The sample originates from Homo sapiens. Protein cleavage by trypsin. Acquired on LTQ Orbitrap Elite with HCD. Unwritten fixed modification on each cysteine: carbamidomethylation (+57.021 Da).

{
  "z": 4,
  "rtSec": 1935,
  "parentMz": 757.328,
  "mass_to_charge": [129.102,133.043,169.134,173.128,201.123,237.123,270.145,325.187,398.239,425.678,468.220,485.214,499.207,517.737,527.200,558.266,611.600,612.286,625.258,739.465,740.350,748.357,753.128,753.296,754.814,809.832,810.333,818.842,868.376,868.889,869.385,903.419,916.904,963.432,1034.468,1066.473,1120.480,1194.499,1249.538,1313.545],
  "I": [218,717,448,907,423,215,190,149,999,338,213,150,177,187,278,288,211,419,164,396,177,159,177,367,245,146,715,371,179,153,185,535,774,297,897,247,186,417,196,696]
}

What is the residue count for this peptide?
Residues: 26.

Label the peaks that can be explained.
398.239: y4; 558.266: y5; 903.419: y8; 1120.480: y10; 1249.538: y11; 625.258: y11^2; 754.814: y13^2; 818.842: y14^2; 868.376: y15^2; 916.904: y16^2; 611.600: y16^3; 527.200: b4; 753.296: b6; 425.678: b7^2; 963.432: b8; 1034.468: b9; 517.737: b9^2; 1194.499: b10; 129.102: y1-H2O; 809.832: y14-H2O^2; 810.333: y14-NH3^2; 499.207: a4; 325.187: internal PVQ; 485.214: internal CPVQ; 133.043: imm. C(cam)

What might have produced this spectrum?
- TCQHPEPLACPVQCVEGCHAHCPPGK, probability 0.99

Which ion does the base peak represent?
At m/z 398.239 the ion is y4, which denotes the last 4 residues (PPGK), charge 1+.